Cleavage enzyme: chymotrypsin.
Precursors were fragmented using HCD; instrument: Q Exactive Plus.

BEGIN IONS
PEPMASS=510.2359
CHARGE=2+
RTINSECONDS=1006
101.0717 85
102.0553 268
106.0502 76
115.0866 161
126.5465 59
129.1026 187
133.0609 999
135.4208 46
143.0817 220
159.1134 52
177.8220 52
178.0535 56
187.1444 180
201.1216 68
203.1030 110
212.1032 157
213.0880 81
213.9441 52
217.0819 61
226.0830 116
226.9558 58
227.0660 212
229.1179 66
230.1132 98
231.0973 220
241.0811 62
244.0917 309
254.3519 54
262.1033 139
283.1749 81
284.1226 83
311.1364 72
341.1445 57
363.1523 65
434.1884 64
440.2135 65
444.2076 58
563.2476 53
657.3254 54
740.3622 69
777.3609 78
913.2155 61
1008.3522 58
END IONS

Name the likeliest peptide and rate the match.
AASVEQATEN
Reliability: 0.99

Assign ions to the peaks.
133.0609 = y1, 244.0917 = y2-H2O, 102.0553 = imm(E), 231.0973 = TE internal, 143.0817 = b2, 115.0866 = a2, 212.1032 = b3-H2O, 262.1033 = y2, 203.1030 = TE-CO internal, 230.1132 = b3, 101.0717 = imm(Q), 213.0880 = TE-H2O internal, 740.3622 = b8-H2O, 201.1216 = VE-CO internal, 229.1179 = VE internal, 440.2135 = b5-H2O, 363.1523 = y3, 434.1884 = y4, 444.2076 = SVEQ internal, 657.3254 = b7

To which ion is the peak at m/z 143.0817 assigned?
The identity of the m/z 143.0817 peak is b2: the first 2 residues (AA), charge 1+.

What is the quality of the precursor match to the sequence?
Theory gives m/z 510.2356; the error is then +0.5 ppm.